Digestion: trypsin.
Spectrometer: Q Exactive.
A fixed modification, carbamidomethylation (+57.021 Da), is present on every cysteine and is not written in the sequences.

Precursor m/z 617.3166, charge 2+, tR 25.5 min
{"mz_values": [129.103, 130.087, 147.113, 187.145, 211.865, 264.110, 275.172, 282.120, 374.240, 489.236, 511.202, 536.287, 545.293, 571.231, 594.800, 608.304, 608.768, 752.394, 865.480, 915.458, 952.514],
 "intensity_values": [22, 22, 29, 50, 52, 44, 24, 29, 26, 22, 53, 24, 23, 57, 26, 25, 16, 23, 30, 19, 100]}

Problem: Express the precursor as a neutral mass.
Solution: By the relation M = (m/z − 1.00728) × 2, M is 1232.619 Da.

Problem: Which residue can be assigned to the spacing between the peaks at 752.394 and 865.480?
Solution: The gap amounts to 113.086; the matching residue is leucine or isoleucine (L/I) at residue mass 113.084.

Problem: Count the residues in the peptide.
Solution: It has 12 residues.

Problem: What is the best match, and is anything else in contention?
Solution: SGHSLTNYVGAK
Certainty: 99%

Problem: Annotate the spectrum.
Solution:
y1: 147.113
y3: 275.172
y4: 374.240
y7: 752.394
y8: 865.480
y9: 952.514
y10^2: 545.293
b3: 282.120
y1-H2O: 129.103
y1-NH3: 130.087
y10-H2O^2: 536.287
b3-H2O: 264.110
precursor-H2O^2: 608.304

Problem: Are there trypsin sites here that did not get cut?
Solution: No, none.

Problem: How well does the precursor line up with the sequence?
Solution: Referenced to the computed m/z of 617.3148, the error is +3.0 ppm.

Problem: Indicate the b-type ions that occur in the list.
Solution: b3.

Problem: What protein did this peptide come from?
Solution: Leu/Ile/Val-binding protein homolog 8 (BruAb2_0809, Q577I2), residues 315 to 326.